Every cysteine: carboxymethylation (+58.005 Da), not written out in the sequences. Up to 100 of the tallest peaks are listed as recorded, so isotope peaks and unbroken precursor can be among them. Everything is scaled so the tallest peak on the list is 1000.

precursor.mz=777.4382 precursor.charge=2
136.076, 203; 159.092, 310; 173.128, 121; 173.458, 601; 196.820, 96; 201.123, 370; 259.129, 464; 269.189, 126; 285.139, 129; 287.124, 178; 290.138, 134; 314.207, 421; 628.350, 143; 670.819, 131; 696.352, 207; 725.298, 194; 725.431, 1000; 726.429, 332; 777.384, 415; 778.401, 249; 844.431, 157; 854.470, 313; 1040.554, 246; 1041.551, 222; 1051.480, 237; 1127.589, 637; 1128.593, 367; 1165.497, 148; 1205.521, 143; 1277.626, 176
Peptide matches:
- SLLISWEPPAVSVR: fairly high, 90%
PTMs: none
Molecular formula: C72H116N18O20
Theoretical neutral mass: 1552.8613 Da
Error: +0.3 ppm
Intensity explained: 51%
Bond coverage: 6 of 13
Protein's organism: Mus musculus
Peptide ends: one end was not made by the enzyme
Order not fixed by the main ion series: S1-L2, P8-R14
Peak assignments:
159.092 Imm-W
173.128 a2+
201.123 b2+
314.207 b3+
725.431 y7+
726.429 y7+ M+1
854.470 y8+
1040.554 y9+
1041.551 y9+ M+1
1127.589 y10+
1128.593 y10+ M+1

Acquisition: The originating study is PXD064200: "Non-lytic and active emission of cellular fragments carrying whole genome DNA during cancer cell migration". Taxon: Mus musculus. The study characterises large non-lytic cellular fragments, termed motile vesicles (MoVes), released by migrating cancer cells, and asks whether they carry genomic DNA and distinct proteins. Vesicle proteins isolated from the conditioned medium of mouse 4T1 breast cancer cells were profiled by LC-MS/MS. Only one run is deposited here, so no comparisons are supported. Cleaved with trypsin. Acquisition instrument: Orbitrap Fusion.